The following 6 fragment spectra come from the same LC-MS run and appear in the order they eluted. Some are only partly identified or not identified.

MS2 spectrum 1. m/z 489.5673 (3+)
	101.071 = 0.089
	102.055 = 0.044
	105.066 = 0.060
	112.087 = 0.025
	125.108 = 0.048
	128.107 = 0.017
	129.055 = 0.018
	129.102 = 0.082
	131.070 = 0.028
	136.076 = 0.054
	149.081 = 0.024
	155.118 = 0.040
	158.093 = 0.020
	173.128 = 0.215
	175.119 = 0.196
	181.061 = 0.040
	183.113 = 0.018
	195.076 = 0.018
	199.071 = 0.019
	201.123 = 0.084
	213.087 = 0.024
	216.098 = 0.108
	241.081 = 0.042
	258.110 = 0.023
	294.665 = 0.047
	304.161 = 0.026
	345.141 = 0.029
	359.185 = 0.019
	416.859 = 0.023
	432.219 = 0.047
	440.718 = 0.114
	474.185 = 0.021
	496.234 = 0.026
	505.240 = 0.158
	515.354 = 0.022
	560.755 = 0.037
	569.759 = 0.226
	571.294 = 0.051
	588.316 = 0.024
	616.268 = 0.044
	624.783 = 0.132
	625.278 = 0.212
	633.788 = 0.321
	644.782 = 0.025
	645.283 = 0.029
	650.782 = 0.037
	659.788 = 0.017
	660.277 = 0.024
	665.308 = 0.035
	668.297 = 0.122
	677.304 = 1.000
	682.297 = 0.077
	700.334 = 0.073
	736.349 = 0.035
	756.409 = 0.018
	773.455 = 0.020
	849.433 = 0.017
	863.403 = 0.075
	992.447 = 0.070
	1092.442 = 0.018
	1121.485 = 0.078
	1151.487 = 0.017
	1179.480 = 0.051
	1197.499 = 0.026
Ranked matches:
* LSQEEYERQER, 99%
Mods: none; Formula: C60H95N19O24; Precursor mass error: +0.2 ppm; Share of listed intensity explained: 79%; Taxon: Homo sapiens; Order not shown by the fragments: none
Peak identities:
	101.071 = 0.089 <Q immonium>
	102.055 = 0.044 <E immonium>
	105.066 = 0.060 <unassigned>
	112.087 = 0.025 <R-NH3 immonium>
	125.108 = 0.048 <unassigned>
	128.107 = 0.017 <unassigned>
	129.055 = 0.018 <unassigned>
	129.102 = 0.082 <unassigned>
	131.070 = 0.028 <unassigned>
	136.076 = 0.054 <Y immonium>
	149.081 = 0.024 <unassigned>
	155.118 = 0.040 <unassigned>
	158.093 = 0.020 <y1-NH3+>
	173.128 = 0.215 <a2+>
	175.119 = 0.196 <y1+>
	181.061 = 0.040 <unassigned>
	183.113 = 0.018 <b2-H2O+>
	195.076 = 0.018 <unassigned>
	199.071 = 0.019 <unassigned>
	201.123 = 0.084 <b2+>
	213.087 = 0.024 <unassigned>
	216.098 = 0.108 <internal SQ>
	241.081 = 0.042 <unassigned>
	258.110 = 0.023 <internal QE>
	294.665 = 0.047 <y4++>
	304.161 = 0.026 <y2+>
	345.141 = 0.029 <internal SQE>
	359.185 = 0.019 <y5++>
	416.859 = 0.023 <unassigned>
	432.219 = 0.047 <y3+>
	440.718 = 0.114 <y6++>
	474.185 = 0.021 <internal SQEE>
	496.234 = 0.026 <y7-H2O++>
	505.240 = 0.158 <y7++>
	515.354 = 0.022 <unassigned>
	560.755 = 0.037 <y8-H2O++>
	569.759 = 0.226 <y8++>
	571.294 = 0.051 <y4-NH3+>
	588.316 = 0.024 <y4+>
	616.268 = 0.044 <unassigned>
	624.783 = 0.132 <y9-H2O++>
	625.278 = 0.212 <y9-NH3++>
	633.788 = 0.321 <y9++>
	644.782 = 0.025 <unassigned>
	645.283 = 0.029 <unassigned>
	650.782 = 0.037 <unassigned>
	659.788 = 0.017 <unassigned>
	660.277 = 0.024 <unassigned>
	665.308 = 0.035 <unassigned>
	668.297 = 0.122 <y10-H2O++>
	677.304 = 1.000 <y10++>
	682.297 = 0.077 <unassigned>
	700.334 = 0.073 <y5-NH3+>
	736.349 = 0.035 <unassigned>
	756.409 = 0.018 <unassigned>
	773.455 = 0.020 <unassigned>
	849.433 = 0.017 <unassigned>
	863.403 = 0.075 <y6-NH3+>
	992.447 = 0.070 <y7-NH3+>
	1092.442 = 0.018 <unassigned>
	1121.485 = 0.078 <y8-NH3+>
	1151.487 = 0.017 <unassigned>
	1179.480 = 0.051 <unassigned>
	1197.499 = 0.026 <unassigned>

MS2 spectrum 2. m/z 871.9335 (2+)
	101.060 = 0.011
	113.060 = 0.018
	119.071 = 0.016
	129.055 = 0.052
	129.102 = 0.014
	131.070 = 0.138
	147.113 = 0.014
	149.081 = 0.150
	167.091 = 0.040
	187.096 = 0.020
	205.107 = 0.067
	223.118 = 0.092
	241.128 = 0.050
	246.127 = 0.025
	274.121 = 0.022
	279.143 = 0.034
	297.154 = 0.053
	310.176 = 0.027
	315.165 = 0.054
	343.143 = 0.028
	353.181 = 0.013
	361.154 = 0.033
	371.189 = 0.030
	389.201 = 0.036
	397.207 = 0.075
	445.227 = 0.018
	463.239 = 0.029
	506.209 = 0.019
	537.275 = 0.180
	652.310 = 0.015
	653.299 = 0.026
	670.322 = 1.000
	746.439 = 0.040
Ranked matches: no confident match

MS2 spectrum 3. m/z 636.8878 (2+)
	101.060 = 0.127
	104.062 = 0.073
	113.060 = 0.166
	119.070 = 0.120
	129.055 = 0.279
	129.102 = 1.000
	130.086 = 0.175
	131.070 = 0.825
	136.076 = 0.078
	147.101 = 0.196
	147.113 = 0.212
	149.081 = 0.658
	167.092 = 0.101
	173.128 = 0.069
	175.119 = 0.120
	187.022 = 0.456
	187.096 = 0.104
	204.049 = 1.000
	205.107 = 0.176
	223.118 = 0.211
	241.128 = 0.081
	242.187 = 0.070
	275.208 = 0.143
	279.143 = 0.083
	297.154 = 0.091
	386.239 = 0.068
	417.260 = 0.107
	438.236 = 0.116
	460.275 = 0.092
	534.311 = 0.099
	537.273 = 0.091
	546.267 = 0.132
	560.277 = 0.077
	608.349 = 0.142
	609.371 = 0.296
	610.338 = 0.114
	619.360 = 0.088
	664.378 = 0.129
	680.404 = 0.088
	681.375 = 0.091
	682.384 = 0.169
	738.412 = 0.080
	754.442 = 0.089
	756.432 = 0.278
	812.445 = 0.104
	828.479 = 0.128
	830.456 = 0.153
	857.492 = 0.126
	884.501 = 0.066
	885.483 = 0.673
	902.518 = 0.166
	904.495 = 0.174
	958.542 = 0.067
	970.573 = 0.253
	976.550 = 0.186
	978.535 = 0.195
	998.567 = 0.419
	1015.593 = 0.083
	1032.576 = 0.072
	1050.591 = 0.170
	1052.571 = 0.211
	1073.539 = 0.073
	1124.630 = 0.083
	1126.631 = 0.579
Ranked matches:
* LFRPIEELKK, 99%
Mods: none; Formula: C60H101N15O15; Precursor mass error: +0.7 ppm; Share of listed intensity explained: 24%; Taxon: Homo sapiens; Order not shown by the fragments: L1-R3, P4-E7
Peak identities:
	101.060 = 0.127 <unassigned>
	104.062 = 0.073 <unassigned>
	113.060 = 0.166 <unassigned>
	119.070 = 0.120 <unassigned>
	129.055 = 0.279 <unassigned>
	129.102 = 1.000 <y1-H2O+>
	130.086 = 0.175 <y1-NH3+>
	131.070 = 0.825 <unassigned>
	136.076 = 0.078 <unassigned>
	147.101 = 0.196 <unassigned>
	147.113 = 0.212 <y1+>
	149.081 = 0.658 <unassigned>
	167.092 = 0.101 <unassigned>
	173.128 = 0.069 <unassigned>
	175.119 = 0.120 <unassigned>
	187.022 = 0.456 <unassigned>
	187.096 = 0.104 <unassigned>
	204.049 = 1.000 <unassigned>
	205.107 = 0.176 <unassigned>
	223.118 = 0.211 <unassigned>
	241.128 = 0.081 <unassigned>
	242.187 = 0.070 <unassigned>
	275.208 = 0.143 <y2+>
	279.143 = 0.083 <unassigned>
	297.154 = 0.091 <unassigned>
	386.239 = 0.068 <unassigned>
	417.260 = 0.107 <b3+>
	438.236 = 0.116 <unassigned>
	460.275 = 0.092 <unassigned>
	534.311 = 0.099 <unassigned>
	537.273 = 0.091 <unassigned>
	546.267 = 0.132 <unassigned>
	560.277 = 0.077 <unassigned>
	608.349 = 0.142 <unassigned>
	609.371 = 0.296 <unassigned>
	610.338 = 0.114 <unassigned>
	619.360 = 0.088 <unassigned>
	664.378 = 0.129 <unassigned>
	680.404 = 0.088 <unassigned>
	681.375 = 0.091 <unassigned>
	682.384 = 0.169 <unassigned>
	738.412 = 0.080 <unassigned>
	754.442 = 0.089 <unassigned>
	756.432 = 0.278 <unassigned>
	812.445 = 0.104 <unassigned>
	828.479 = 0.128 <unassigned>
	830.456 = 0.153 <unassigned>
	857.492 = 0.126 <a7+>
	884.501 = 0.066 <unassigned>
	885.483 = 0.673 <b7+>
	902.518 = 0.166 <unassigned>
	904.495 = 0.174 <unassigned>
	958.542 = 0.067 <unassigned>
	970.573 = 0.253 <a8+>
	976.550 = 0.186 <unassigned>
	978.535 = 0.195 <unassigned>
	998.567 = 0.419 <b8+>
	1015.593 = 0.083 <unassigned>
	1032.576 = 0.072 <unassigned>
	1050.591 = 0.170 <unassigned>
	1052.571 = 0.211 <unassigned>
	1073.539 = 0.073 <unassigned>
	1124.630 = 0.083 <unassigned>
	1126.631 = 0.579 <unassigned>

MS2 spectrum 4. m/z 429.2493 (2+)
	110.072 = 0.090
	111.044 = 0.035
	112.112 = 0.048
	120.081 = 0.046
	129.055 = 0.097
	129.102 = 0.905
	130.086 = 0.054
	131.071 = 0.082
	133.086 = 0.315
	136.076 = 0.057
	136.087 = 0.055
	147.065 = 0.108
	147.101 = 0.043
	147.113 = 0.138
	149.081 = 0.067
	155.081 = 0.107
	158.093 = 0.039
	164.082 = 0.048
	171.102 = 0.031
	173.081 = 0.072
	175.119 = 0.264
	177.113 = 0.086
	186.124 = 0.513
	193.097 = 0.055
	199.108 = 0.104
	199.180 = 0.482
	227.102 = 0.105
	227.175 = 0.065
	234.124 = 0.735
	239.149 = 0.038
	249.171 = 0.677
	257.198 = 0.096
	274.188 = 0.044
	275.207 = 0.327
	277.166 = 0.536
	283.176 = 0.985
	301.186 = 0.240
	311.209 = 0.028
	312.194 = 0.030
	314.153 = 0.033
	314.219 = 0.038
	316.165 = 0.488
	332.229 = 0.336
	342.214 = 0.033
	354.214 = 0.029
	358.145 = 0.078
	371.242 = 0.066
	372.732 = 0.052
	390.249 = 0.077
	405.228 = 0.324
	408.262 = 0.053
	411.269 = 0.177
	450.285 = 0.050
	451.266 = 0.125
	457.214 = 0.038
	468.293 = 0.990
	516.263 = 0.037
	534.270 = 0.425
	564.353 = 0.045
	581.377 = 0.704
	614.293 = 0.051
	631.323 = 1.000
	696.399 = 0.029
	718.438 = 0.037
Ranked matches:
* LLPEMVR, 85%
Mods: none; Formula: C38H68N10O10S; Precursor mass error: -0.0 ppm; Share of listed intensity explained: 25%; Taxon: Homo sapiens; Order not shown by the fragments: none
Peak identities:
	110.072 = 0.090 <unassigned>
	111.044 = 0.035 <unassigned>
	112.112 = 0.048 <unassigned>
	120.081 = 0.046 <unassigned>
	129.055 = 0.097 <unassigned>
	129.102 = 0.905 <unassigned>
	130.086 = 0.054 <unassigned>
	131.071 = 0.082 <unassigned>
	133.086 = 0.315 <unassigned>
	136.076 = 0.057 <unassigned>
	136.087 = 0.055 <unassigned>
	147.065 = 0.108 <unassigned>
	147.101 = 0.043 <unassigned>
	147.113 = 0.138 <unassigned>
	149.081 = 0.067 <unassigned>
	155.081 = 0.107 <unassigned>
	158.093 = 0.039 <y1-NH3+>
	164.082 = 0.048 <unassigned>
	171.102 = 0.031 <unassigned>
	173.081 = 0.072 <unassigned>
	175.119 = 0.264 <y1+>
	177.113 = 0.086 <unassigned>
	186.124 = 0.513 <unassigned>
	193.097 = 0.055 <unassigned>
	199.108 = 0.104 <unassigned>
	199.180 = 0.482 <a2+>
	227.102 = 0.105 <unassigned>
	227.175 = 0.065 <b2+>
	234.124 = 0.735 <unassigned>
	239.149 = 0.038 <unassigned>
	249.171 = 0.677 <unassigned>
	257.198 = 0.096 <unassigned>
	274.188 = 0.044 <y2+>
	275.207 = 0.327 <unassigned>
	277.166 = 0.536 <unassigned>
	283.176 = 0.985 <unassigned>
	301.186 = 0.240 <unassigned>
	311.209 = 0.028 <unassigned>
	312.194 = 0.030 <unassigned>
	314.153 = 0.033 <unassigned>
	314.219 = 0.038 <unassigned>
	316.165 = 0.488 <y5++>
	332.229 = 0.336 <unassigned>
	342.214 = 0.033 <unassigned>
	354.214 = 0.029 <unassigned>
	358.145 = 0.078 <internal PEM>
	371.242 = 0.066 <unassigned>
	372.732 = 0.052 <unassigned>
	390.249 = 0.077 <unassigned>
	405.228 = 0.324 <y3+>
	408.262 = 0.053 <unassigned>
	411.269 = 0.177 <unassigned>
	450.285 = 0.050 <unassigned>
	451.266 = 0.125 <unassigned>
	457.214 = 0.038 <internal PEMV>
	468.293 = 0.990 <unassigned>
	516.263 = 0.037 <y4-H2O+>
	534.270 = 0.425 <y4+>
	564.353 = 0.045 <unassigned>
	581.377 = 0.704 <unassigned>
	614.293 = 0.051 <y5-NH3+>
	631.323 = 1.000 <y5+>
	696.399 = 0.029 <unassigned>
	718.438 = 0.037 <unassigned>

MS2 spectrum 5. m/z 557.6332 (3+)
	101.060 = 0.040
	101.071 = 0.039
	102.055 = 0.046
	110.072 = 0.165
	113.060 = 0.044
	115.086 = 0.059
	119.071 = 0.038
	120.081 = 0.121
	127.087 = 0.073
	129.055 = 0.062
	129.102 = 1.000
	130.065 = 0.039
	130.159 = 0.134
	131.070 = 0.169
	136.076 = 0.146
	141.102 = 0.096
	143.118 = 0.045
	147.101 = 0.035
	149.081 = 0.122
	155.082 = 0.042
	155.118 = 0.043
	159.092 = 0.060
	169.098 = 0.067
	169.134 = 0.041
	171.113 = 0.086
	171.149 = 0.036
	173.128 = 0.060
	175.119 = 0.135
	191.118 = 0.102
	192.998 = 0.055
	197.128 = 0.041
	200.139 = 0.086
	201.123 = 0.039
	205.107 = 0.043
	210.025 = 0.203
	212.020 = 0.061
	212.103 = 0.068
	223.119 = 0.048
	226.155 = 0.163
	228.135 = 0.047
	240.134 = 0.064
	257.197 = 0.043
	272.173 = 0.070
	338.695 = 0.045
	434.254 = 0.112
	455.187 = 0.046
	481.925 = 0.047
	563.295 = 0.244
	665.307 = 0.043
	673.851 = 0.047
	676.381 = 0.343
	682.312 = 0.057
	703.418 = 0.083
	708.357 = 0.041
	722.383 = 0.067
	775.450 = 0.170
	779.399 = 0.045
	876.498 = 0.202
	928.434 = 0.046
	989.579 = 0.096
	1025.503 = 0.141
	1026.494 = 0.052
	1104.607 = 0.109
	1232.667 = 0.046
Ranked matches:
* LGGPNQDLTVLEMKR, 99%
Mods: none; Formula: C71H123N21O23S; Precursor mass error: -2.6 ppm; Share of listed intensity explained: 36%; Taxon: Homo sapiens; Order not shown by the fragments: M13-K14
Peak identities:
	101.060 = 0.040 <unassigned>
	101.071 = 0.039 <Q immonium>
	102.055 = 0.046 <E immonium>
	110.072 = 0.165 <unassigned>
	113.060 = 0.044 <unassigned>
	115.086 = 0.059 <unassigned>
	119.071 = 0.038 <unassigned>
	120.081 = 0.121 <unassigned>
	127.087 = 0.073 <unassigned>
	129.055 = 0.062 <unassigned>
	129.102 = 1.000 <unassigned>
	130.065 = 0.039 <unassigned>
	130.159 = 0.134 <unassigned>
	131.070 = 0.169 <unassigned>
	136.076 = 0.146 <unassigned>
	141.102 = 0.096 <unassigned>
	143.118 = 0.045 <a2+>
	147.101 = 0.035 <unassigned>
	149.081 = 0.122 <unassigned>
	155.082 = 0.042 <unassigned>
	155.118 = 0.043 <unassigned>
	159.092 = 0.060 <unassigned>
	169.098 = 0.067 <unassigned>
	169.134 = 0.041 <unassigned>
	171.113 = 0.086 <b2+>
	171.149 = 0.036 <unassigned>
	173.128 = 0.060 <unassigned>
	175.119 = 0.135 <y1+>
	191.118 = 0.102 <unassigned>
	192.998 = 0.055 <unassigned>
	197.128 = 0.041 <unassigned>
	200.139 = 0.086 <a3+>
	201.123 = 0.039 <unassigned>
	205.107 = 0.043 <unassigned>
	210.025 = 0.203 <unassigned>
	212.020 = 0.061 <unassigned>
	212.103 = 0.068 <internal GGP>
	223.119 = 0.048 <unassigned>
	226.155 = 0.163 <unassigned>
	228.135 = 0.047 <b3+>
	240.134 = 0.064 <unassigned>
	257.197 = 0.043 <unassigned>
	272.173 = 0.070 <unassigned>
	338.695 = 0.045 <y5++>
	434.254 = 0.112 <y3+>
	455.187 = 0.046 <internal PNQD>
	481.925 = 0.047 <y12+++>
	563.295 = 0.244 <y4+>
	665.307 = 0.043 <unassigned>
	673.851 = 0.047 <y11++>
	676.381 = 0.343 <y5+>
	682.312 = 0.057 <b7+>
	703.418 = 0.083 <unassigned>
	708.357 = 0.041 <unassigned>
	722.383 = 0.067 <y12++>
	775.450 = 0.170 <y6+>
	779.399 = 0.045 <y14++>
	876.498 = 0.202 <y7+>
	928.434 = 0.046 <unassigned>
	989.579 = 0.096 <y8+>
	1025.503 = 0.141 <unassigned>
	1026.494 = 0.052 <unassigned>
	1104.607 = 0.109 <y9+>
	1232.667 = 0.046 <y10+>

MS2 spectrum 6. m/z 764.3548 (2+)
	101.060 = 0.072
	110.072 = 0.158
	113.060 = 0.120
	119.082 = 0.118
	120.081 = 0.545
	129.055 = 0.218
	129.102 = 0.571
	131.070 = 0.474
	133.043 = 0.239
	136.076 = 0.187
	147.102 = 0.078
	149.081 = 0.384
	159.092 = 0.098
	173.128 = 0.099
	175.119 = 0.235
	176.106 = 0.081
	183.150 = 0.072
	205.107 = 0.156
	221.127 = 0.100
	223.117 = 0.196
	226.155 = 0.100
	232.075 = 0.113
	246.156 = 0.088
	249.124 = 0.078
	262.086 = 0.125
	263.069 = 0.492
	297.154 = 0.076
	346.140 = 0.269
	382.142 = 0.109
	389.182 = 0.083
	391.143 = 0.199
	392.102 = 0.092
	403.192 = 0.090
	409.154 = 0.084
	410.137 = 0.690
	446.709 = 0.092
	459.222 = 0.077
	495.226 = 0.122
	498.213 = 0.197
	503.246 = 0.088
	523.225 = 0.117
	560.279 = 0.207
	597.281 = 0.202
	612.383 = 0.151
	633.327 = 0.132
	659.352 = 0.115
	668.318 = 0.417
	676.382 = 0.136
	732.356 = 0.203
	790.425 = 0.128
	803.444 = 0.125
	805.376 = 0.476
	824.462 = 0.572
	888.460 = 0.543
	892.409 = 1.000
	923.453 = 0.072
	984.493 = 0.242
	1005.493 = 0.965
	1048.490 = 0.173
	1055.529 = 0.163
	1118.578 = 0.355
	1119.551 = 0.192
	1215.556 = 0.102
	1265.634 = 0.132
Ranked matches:
* M[Oxidation]DFILSHAVYC[Carbamidomethyl]R, 99%
Mods: oxidation on M1 and carbamidomethylation on C11; Formula: C67H102N18O19S2; Precursor mass error: -3.9 ppm; Share of listed intensity explained: 53%; Taxon: Homo sapiens; Order not shown by the fragments: M1-D2, Y10-C11
Peak identities:
	101.060 = 0.072 <unassigned>
	110.072 = 0.158 <H immonium>
	113.060 = 0.120 <unassigned>
	119.082 = 0.118 <unassigned>
	120.081 = 0.545 <F immonium>
	129.055 = 0.218 <unassigned>
	129.102 = 0.571 <unassigned>
	131.070 = 0.474 <unassigned>
	133.043 = 0.239 <C(cam) immonium>
	136.076 = 0.187 <Y immonium>
	147.102 = 0.078 <unassigned>
	149.081 = 0.384 <unassigned>
	159.092 = 0.098 <unassigned>
	173.128 = 0.099 <unassigned>
	175.119 = 0.235 <y1+>
	176.106 = 0.081 <unassigned>
	183.150 = 0.072 <unassigned>
	205.107 = 0.156 <unassigned>
	221.127 = 0.100 <unassigned>
	223.117 = 0.196 <unassigned>
	226.155 = 0.100 <unassigned>
	232.075 = 0.113 <unassigned>
	246.156 = 0.088 <unassigned>
	249.124 = 0.078 <unassigned>
	262.086 = 0.125 <unassigned>
	263.069 = 0.492 <b2+>
	297.154 = 0.076 <unassigned>
	346.140 = 0.269 <b3-CH4SO+>
	382.142 = 0.109 <a3+>
	389.182 = 0.083 <unassigned>
	391.143 = 0.199 <unassigned>
	392.102 = 0.092 <unassigned>
	403.192 = 0.090 <y6++>
	409.154 = 0.084 <unassigned>
	410.137 = 0.690 <b3+>
	446.709 = 0.092 <y7++>
	459.222 = 0.077 <b4-CH4SO+>
	495.226 = 0.122 <a4+>
	498.213 = 0.197 <y3+>
	503.246 = 0.088 <y8++>
	523.225 = 0.117 <b4+>
	560.279 = 0.207 <unassigned>
	597.281 = 0.202 <y4+>
	612.383 = 0.151 <unassigned>
	633.327 = 0.132 <y10++>
	659.352 = 0.115 <unassigned>
	668.318 = 0.417 <y5+>
	676.382 = 0.136 <unassigned>
	732.356 = 0.203 <precursor-CH4SO++>
	790.425 = 0.128 <unassigned>
	803.444 = 0.125 <unassigned>
	805.376 = 0.476 <y6+>
	824.462 = 0.572 <unassigned>
	888.460 = 0.543 <unassigned>
	892.409 = 1.000 <y7+>
	923.453 = 0.072 <unassigned>
	984.493 = 0.242 <unassigned>
	1005.493 = 0.965 <y8+>
	1048.490 = 0.173 <unassigned>
	1055.529 = 0.163 <unassigned>
	1118.578 = 0.355 <y9+>
	1119.551 = 0.192 <unassigned>
	1215.556 = 0.102 <unassigned>
	1265.634 = 0.132 <y10+>
Likely also present: FTC[Carbamidomethyl]AC[Carbamidomethyl]PDGM[Oxidation]LLAR (2+, m/z 764.34): y2+ 246.156, b2+ 249.124, b3+ 409.154, y6+ 676.382, y8+ 888.460, y9+ 1048.490

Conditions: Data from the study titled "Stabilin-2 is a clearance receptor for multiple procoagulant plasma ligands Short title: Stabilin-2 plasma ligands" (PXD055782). In terms of species, the sample is from Homo sapiens. The study looks for plasma proteins cleared by the receptor stabilin-2, whose damaging variants are linked to venous thrombosis. Cells stably expressing stabilin-2 fused to TurboID were incubated with human plasma and biotin. Biotinylated proteins from endocytic vesicles were purified on streptavidin and identified by mass spectrometry to find stabilin-2 specific ligands. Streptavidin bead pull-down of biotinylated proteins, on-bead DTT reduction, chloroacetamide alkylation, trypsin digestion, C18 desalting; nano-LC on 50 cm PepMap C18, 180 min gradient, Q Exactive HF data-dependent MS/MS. Sample conditions: material: cultured cells incubated with human plasma; treatment: human plasma and biotin (TurboID proximity labeling); extract: streptavidin pull-down of biotinylated proteins. Proteins were cut into peptides with trypsin. Method used for fragmentation: HCD.